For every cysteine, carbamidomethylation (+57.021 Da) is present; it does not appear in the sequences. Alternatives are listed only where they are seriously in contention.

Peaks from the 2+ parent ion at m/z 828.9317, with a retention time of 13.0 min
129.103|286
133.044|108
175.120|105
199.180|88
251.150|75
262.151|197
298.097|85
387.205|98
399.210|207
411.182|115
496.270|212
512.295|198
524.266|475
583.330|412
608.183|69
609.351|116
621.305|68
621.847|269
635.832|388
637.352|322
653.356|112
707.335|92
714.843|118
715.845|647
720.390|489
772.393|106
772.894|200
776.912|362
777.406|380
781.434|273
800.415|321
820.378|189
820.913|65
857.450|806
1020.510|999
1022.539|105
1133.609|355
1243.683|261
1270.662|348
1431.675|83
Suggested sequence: ILCHIYHHALHSR (firm, 99%)
Error: +1.3 ppm
Intensity explained: 72%
Cleavages seen: 12 of 12
Order taken from the database: none
Peak labels: y1 +R = 175.120; y2 +S = 262.151; y3 +H = 399.210; y4 +L = 512.295; y5 +A = 583.330; y6 +H = 720.390; y7 +H = 857.450; y8 +Y = 1020.510; y9 +I = 1133.609; y10 +H = 1270.662; y10^2+ = 635.832; y11^2+ +C = 715.845; y12^2+ +L = 772.393; b3 +ILC = 387.205; b4 +H = 524.266; b5 +I = 637.352; b6 +Y = 800.415; y11-NH3^2+ = 707.335; a2 = 199.180; a4 = 496.270; a5 = 609.351; int(HI) = 251.150; int(CH) = 298.097; int(LCH) = 411.182; imm. C(cam) = 133.044

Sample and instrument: The material is from Homo sapiens. Recorded for this sample: run type: fraction series; strain: Hep3B; material: cells; health: hepatocellular carcinoma; method: Q Exactive, data-dependent LC-MS/MS; fraction: fraction 20. The peptide ions were fragmented by HCD.